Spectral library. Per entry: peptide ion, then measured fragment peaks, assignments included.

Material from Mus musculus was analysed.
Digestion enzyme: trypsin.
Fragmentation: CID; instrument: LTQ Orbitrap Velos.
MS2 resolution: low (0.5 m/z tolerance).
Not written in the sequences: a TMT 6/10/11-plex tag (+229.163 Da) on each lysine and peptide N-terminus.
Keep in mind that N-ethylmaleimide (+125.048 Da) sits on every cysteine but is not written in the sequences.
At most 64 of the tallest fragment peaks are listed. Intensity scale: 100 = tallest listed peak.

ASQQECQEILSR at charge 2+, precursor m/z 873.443
273.27 / 8 (a1)
301.32 / 21 (b1)
388.28 / 10 (b2)
486.17 / 9
488.29 / 45 (y4 or a3)
516.35 / 21 (b3)
615.34 / 11
617.30 / 9 (y5)
629.81 / 30
644.38 / 29 (b4)
745.47 / 20 (y6)
773.36 / 66 (b5)
774.44 / 11 (b5 isotope)
793.25 / 16
793.89 / 35
794.95 / 9
842.56 / 11
849.54 / 10
850.59 / 10
851.98 / 43
855.60 / 24
856.55 / 17
858.45 / 20
859.57 / 8
864.64 / 94 (prec-H2O++)
865.49 / 22
973.42 / 58 (y7)
974.36 / 11 (y7 isotope)
975.47 / 7
984.00 / 8
1001.41 / 24 (b6)
1102.44 / 30 (y8)
1103.46 / 7 (y8 isotope)
1129.48 / 23 (b7)
1213.57 / 9 (y9-NH3)
1230.54 / 48 (y9)
1232.63 / 8
1241.64 / 7 (b8-NH3)
1258.52 / 100 (b8)
1259.52 / 12 (b8 isotope)
1260.53 / 12
1358.54 / 17 (y10)
1371.57 / 47 (b9)
1372.49 / 16 (b9 isotope)
1373.57 / 7
1428.63 / 8 (y11-NH3)
1445.63 / 81 (y11)
1446.65 / 10 (y11 isotope)
1447.70 / 16
1484.62 / 30 (b10)
1516.65 / 32
1518.62 / 9
1553.67 / 7 (b11-H2O)
1570.69 / 7
1571.64 / 18 (b11)
1572.75 / 8 (b11 isotope)
1573.71 / 14
1587.69 / 26
1588.70 / 46
1589.64 / 39
1590.70 / 51
1591.63 / 42
1592.64 / 11
1593.84 / 8
Confidence: 99%

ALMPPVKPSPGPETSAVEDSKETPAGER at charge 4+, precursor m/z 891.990
301.28 / 10 (b1)
414.28 / 20 (b2)
517.33 / 6 (a3)
529.25 / 8 (y5)
545.34 / 33 (b3)
598.43 / 47 (b7++)
599.50 / 7
602.44 / 47 (y9++)
630.26 / 11 (y6)
651.49 / 9
690.39 / 8 (b9++)
724.31 / 6 (y11++)
729.33 / 8 (y19+++)
774.03 / 5 (y12++)
838.60 / 6 (b6)
859.92 / 6
871.65 / 5
881.10 / 10
883.32 / 6
903.61 / 7 (y15++)
909.79 / 20 (y22+++)
937.42 / 5
975.32 / 14
979.21 / 34 (b22+++)
983.50 / 5
992.99 / 5
998.20 / 6
1001.47 / 5
1002.42 / 5
1006.85 / 6
1007.69 / 100 (y25+++ or y17-H2O++)
1008.71 / 17
1010.29 / 5 (b16++)
1013.03 / 14 (b23+++)
1016.68 / 11 (y17++)
1045.18 / 7
1051.31 / 23 (y26+++ or b17-NH3++)
1052.32 / 7
1059.58 / 5 (b17++)
1069.06 / 8 (b25+++)
1089.06 / 13 (y27+++)
1093.62 / 32 (y19++)
1094.65 / 10
1112.81 / 10
1130.92 / 32 (b27+++)
1131.79 / 12
1136.09 / 8
1136.98 / 73 (y20++)
1137.76 / 37
1138.70 / 6
1176.69 / 9 (y21-H2O++)
1181.74 / 28 (b19++)
1182.62 / 8
1185.77 / 68 (y21++)
1186.55 / 10
1195.78 / 6 (b7)
1196.66 / 6
1203.53 / 12 (y9)
1204.65 / 5 (y9 isotope)
1318.67 / 5 (y10)
1423.83 / 5
1433.22 / 6
1510.60 / 5
1817.81 / 6
Confidence: 99%

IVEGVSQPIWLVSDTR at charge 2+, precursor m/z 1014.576
343.28 / 16 (b1)
442.30 / 29 (b2)
571.38 / 37 (b3)
577.35 / 9 (y5)
592.07 / 10
628.47 / 31 (b4)
629.39 / 27
691.43 / 15
727.36 / 45 (b5)
728.46 / 22 (b5 isotope)
814.47 / 22 (b6)
815.46 / 16
876.38 / 23 (y7)
877.51 / 18
924.53 / 28 (b7-H2O)
925.46 / 41 (b7-NH3)
942.53 / 42 (b7)
943.62 / 38
944.40 / 12
950.40 / 11
951.49 / 23
952.62 / 12
959.50 / 10
993.17 / 17
1004.97 / 13
1006.32 / 23
1034.87 / 11
1078.54 / 15
1079.44 / 18
1080.63 / 19
1086.62 / 54 (y9)
1087.60 / 87
1125.62 / 16
1139.48 / 13
1152.70 / 29 (b9)
1153.69 / 27 (b9 isotope)
1168.45 / 12
1191.60 / 10
1214.63 / 16 (y10)
1215.52 / 10 (y10 isotope)
1301.58 / 44 (y11)
1302.65 / 86
1303.76 / 12
1338.64 / 15 (b10)
1339.73 / 17
1452.95 / 28
1457.72 / 29 (y13)
1458.67 / 100
1551.82 / 26
1586.84 / 13 (y14)
1587.70 / 31
1588.85 / 14
1668.89 / 10 (y15-NH3)
1686.84 / 80
1687.94 / 15
1735.95 / 15 (b14-NH3)
1752.83 / 21 (b14)
1753.85 / 75
1755.02 / 22
1783.72 / 13
1799.77 / 15
1872.87 / 11
1873.76 / 10
1874.64 / 12
Confidence: 99%

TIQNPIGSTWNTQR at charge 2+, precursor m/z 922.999
331.29 / 15 (b1)
444.36 / 14 (b2)
473.33 / 38
474.27 / 9
484.33 / 8
571.34 / 14
572.34 / 27 (b3)
637.55 / 18 (y11++)
658.43 / 10 (a4)
686.49 / 68 (b4)
687.49 / 14 (b4 isotope)
772.51 / 17
773.52 / 10
783.30 / 10 (b5)
829.55 / 13
830.46 / 10
835.82 / 8
844.37 / 13
845.35 / 10
856.43 / 26
858.63 / 19
870.44 / 11
879.36 / 8 (b6-NH3)
892.16 / 20
893.02 / 15
896.56 / 26 (b6)
898.60 / 8
899.60 / 8
900.73 / 35
901.54 / 9
902.46 / 51
903.39 / 7
905.51 / 8
914.15 / 45 (prec-H2O++)
915.11 / 15
949.44 / 33 (y8)
950.43 / 7 (y8 isotope)
953.47 / 9 (b7)
987.60 / 12
1015.53 / 10
1016.41 / 8
1072.67 / 19
1073.57 / 20
1141.66 / 12 (b9)
1159.46 / 100 (y10)
1160.50 / 31 (y10 isotope)
1161.56 / 10
1256.51 / 8 (y11-NH3)
1273.54 / 39 (y11)
1274.63 / 16 (y11 isotope)
1371.69 / 13
1372.80 / 21
1384.65 / 11 (y12-NH3)
1401.72 / 23 (y12)
1514.76 / 15 (y13)
1569.83 / 24
1571.59 / 8
1615.86 / 10
1670.89 / 13 (b13)
1686.75 / 8
1687.78 / 23
1688.75 / 7
1689.86 / 25
1690.89 / 19
Confidence: 99%

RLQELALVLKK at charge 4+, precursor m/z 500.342
230.18 / 8
314.30 / 3
364.74 / 14
367.27 / 7
370.38 / 4
376.26 / 12 (y1)
378.83 / 18 (b4++)
386.30 / 3 (b1)
387.28 / 5
400.30 / 3
401.31 / 5
415.27 / 3
421.13 / 3
423.86 / 26 (y3++)
426.89 / 4
435.41 / 8 (b5++)
441.24 / 3
456.71 / 4
457.36 / 3
462.86 / 3
470.95 / 19 (b6++)
472.34 / 11
473.45 / 36 (y4++)
476.36 / 3
478.51 / 3
482.31 / 7 (b2-NH3)
483.19 / 5
486.35 / 4
488.58 / 3
489.49 / 4
491.46 / 8
492.42 / 3
513.36 / 3
527.31 / 16 (b7++)
527.95 / 6
529.41 / 3
530.07 / 33 (y5++)
541.79 / 10 (b10+++)
547.84 / 9
565.49 / 43 (y6++)
576.74 / 15 (b8++)
577.50 / 6
578.48 / 3
590.63 / 15
608.63 / 8
609.56 / 7
610.45 / 4
614.39 / 95
615.31 / 100
622.04 / 24 (y7++)
624.05 / 5
624.78 / 3
633.58 / 5 (b9++)
651.64 / 5
686.58 / 5 (y8++)
689.46 / 3
733.41 / 3 (y2)
739.42 / 11 (b4-NH3)
812.12 / 3 (b10++)
842.52 / 4
843.60 / 3
923.49 / 4
940.55 / 4 (b6)
1053.60 / 3 (b7)
Confidence: 99%

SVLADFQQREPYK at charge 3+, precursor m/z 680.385
230.22 / 3
317.21 / 2
376.26 / 4 (y1)
416.27 / 3 (b2)
525.50 / 1
529.37 / 4 (b3)
536.84 / 2
537.58 / 1
539.42 / 2
600.36 / 3 (b4)
636.35 / 14 (y3)
637.28 / 6 (y3 isotope)
637.98 / 12 (b9++)
638.82 / 2
645.67 / 1
647.23 / 3
654.44 / 3
655.24 / 1
659.20 / 1
663.14 / 100 (y8++)
664.05 / 12
665.12 / 2
668.07 / 2
671.37 / 1
674.93 / 4
688.64 / 4
702.59 / 6 (b10++)
703.38 / 2
714.63 / 2
715.41 / 41 (b5)
716.41 / 19 (b5 isotope)
717.46 / 4
720.56 / 2 (y9++)
728.19 / 1
742.96 / 1
747.49 / 3
748.47 / 2
753.80 / 3
756.05 / 2 (y10++)
764.68 / 1
765.33 / 5 (y4)
766.58 / 3
768.27 / 1
782.60 / 2
786.53 / 2
787.50 / 2
812.83 / 8 (y11++)
832.79 / 3
842.10 / 2
861.71 / 1
862.45 / 7 (b6)
863.42 / 3 (b6 isotope)
905.77 / 11
906.46 / 1
924.22 / 1
933.12 / 5
934.53 / 3
941.67 / 36
942.66 / 37
943.55 / 20
956.26 / 1
990.55 / 2 (b7)
991.59 / 2
1168.65 / 1
Confidence: 99%